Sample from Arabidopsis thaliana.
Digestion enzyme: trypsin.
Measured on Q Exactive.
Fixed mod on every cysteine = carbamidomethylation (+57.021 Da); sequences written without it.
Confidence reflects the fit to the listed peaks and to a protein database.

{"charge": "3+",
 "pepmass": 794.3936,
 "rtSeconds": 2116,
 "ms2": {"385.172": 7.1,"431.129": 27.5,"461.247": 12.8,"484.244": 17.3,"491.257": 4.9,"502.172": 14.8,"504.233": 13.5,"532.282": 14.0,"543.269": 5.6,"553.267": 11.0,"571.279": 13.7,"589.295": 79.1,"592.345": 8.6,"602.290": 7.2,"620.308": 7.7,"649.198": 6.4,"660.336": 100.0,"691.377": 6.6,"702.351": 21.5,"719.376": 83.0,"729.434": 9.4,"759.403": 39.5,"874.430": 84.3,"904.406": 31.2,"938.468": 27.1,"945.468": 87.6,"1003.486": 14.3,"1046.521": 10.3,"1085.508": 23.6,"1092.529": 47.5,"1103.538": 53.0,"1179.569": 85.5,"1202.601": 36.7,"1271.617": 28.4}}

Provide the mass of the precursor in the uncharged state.
2380.159 Da [(m/z − 1.00728) × 3].

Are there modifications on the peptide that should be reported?
No, none to report.

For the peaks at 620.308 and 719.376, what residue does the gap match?
The spacing comes out at 99.068. That corresponds to valine (V), residue mass 99.068.

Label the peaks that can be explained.
y5 532.282 | y6 589.295 | y7 660.336 | y8 759.403 | y9 874.430 | y11 1092.529 | y12 1179.569 | b4 491.257 | b5 620.308 | b6 719.376 | b8 945.468 | b9 1046.521 | b10 1103.538 | b11 1202.601 | y6-H2O 571.279 | b5-H2O 602.290 | b6-NH3 702.351 | b10-H2O++ 543.269 | b12-H2O 1271.617 | a6 691.377 | PETG internal 385.172 | PETGV internal 484.244

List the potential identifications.
SKFQEVPETGVSFADVAGADQAK, high, 99%